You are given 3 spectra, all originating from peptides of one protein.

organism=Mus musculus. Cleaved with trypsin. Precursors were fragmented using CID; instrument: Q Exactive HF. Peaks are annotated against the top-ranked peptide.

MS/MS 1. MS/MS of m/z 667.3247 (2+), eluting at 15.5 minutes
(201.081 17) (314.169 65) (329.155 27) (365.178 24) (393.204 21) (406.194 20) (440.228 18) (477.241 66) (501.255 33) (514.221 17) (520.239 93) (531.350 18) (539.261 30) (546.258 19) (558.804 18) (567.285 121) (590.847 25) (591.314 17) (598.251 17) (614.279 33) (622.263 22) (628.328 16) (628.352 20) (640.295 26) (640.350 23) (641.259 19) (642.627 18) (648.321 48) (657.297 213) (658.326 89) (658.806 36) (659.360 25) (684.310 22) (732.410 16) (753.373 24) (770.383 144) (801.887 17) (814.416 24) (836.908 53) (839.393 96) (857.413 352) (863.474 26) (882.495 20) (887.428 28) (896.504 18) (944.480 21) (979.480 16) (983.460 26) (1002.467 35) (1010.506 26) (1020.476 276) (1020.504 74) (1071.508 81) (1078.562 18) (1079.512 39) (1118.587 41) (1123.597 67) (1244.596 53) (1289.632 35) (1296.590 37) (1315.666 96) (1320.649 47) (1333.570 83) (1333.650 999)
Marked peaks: 406.19 = y4+, 520.24 = y5+, 657.30 = y6+, 329.16 = y6++, 770.38 = y7+, 857.41 = y8+, 1020.48 = y9+, 567.29 = y10++, 314.17 = b3+, 477.24 = b4+, 814.42 = b7+, 1002.47 = y9-H2O+, 1244.60 = y11-H2O+, 546.26 = b5-H2O+, 658.33 = parent-H2O++, 658.81 = parent-NH3++, 1333.65 = parent+
Candidate sequences: {"AELYSIHNSGDK": "99%"}

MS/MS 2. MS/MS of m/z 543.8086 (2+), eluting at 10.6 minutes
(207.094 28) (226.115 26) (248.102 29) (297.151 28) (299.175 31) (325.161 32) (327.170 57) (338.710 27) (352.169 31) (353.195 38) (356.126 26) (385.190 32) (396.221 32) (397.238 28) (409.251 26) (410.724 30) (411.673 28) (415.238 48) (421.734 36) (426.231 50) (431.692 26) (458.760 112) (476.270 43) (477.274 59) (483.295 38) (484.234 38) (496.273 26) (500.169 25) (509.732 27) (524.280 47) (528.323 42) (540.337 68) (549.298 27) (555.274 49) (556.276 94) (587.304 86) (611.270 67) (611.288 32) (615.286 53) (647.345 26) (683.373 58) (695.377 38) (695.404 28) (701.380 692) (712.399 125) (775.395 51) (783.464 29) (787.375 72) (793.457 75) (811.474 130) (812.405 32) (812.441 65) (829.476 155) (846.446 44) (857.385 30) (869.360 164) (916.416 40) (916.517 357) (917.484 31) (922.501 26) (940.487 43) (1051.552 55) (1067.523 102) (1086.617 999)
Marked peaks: 476.27 = y4+, 701.38 = y6+, 829.48 = y7+, 415.24 = y7++, 916.52 = y8+, 458.76 = y8++, 483.30 = b5+, 712.40 = b7+, 811.47 = b8+, 587.30 = y5-NH3+, 683.37 = y6-H2O+, 812.44 = y7-NH3+, 695.38 = b7-NH3+, 793.46 = b8-H2O+, 397.24 = b8-H2O++, 922.50 = b9-H2O+, 1086.62 = parent+, 555.27 = int PQTVE
Candidate sequences: {"GISKPQTVEK": "99%"}

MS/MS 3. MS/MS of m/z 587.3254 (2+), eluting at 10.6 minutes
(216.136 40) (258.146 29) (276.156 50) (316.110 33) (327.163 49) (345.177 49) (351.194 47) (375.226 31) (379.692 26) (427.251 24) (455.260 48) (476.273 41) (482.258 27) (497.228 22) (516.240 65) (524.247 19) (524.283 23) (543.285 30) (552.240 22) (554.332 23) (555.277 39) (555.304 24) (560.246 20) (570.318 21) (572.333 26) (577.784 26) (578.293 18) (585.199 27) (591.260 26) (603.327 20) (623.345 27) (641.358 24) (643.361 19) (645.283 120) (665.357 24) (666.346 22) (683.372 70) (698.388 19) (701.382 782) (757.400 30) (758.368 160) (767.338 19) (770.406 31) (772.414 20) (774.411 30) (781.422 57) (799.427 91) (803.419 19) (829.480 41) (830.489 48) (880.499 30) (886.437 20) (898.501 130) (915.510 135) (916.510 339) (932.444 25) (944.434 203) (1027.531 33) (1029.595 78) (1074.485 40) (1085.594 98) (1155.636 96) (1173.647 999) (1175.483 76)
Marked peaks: 276.16 = y2+, 375.23 = y3+, 476.27 = y4+, 701.38 = y6+, 351.19 = y6++, 829.48 = y7+, 916.51 = y8+, 1029.60 = y9+, 258.15 = b3+, 345.18 = b4+, 570.32 = b6+, 698.39 = b7+, 799.43 = b8+, 898.50 = b9+, 1027.53 = b10+, 683.37 = y6-H2O+, 327.16 = b4-H2O+, 455.26 = b5-H2O+, 781.42 = b8-H2O+, 880.50 = b9-H2O+, 1173.65 = parent+, 216.14 = int SK, 555.28 = int PQTVE
Candidate sequences: {"SGISKPQTVEK": "99%"}

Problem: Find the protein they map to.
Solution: Cytospin-A (Specc1l, Q2KN98).

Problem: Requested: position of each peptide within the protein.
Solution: SGISKPQTVEK (15-25), GISKPQTVEK (16-25), AELYSIHNSGDK (592-603).

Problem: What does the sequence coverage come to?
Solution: Coverage 2% (23/1118 residues).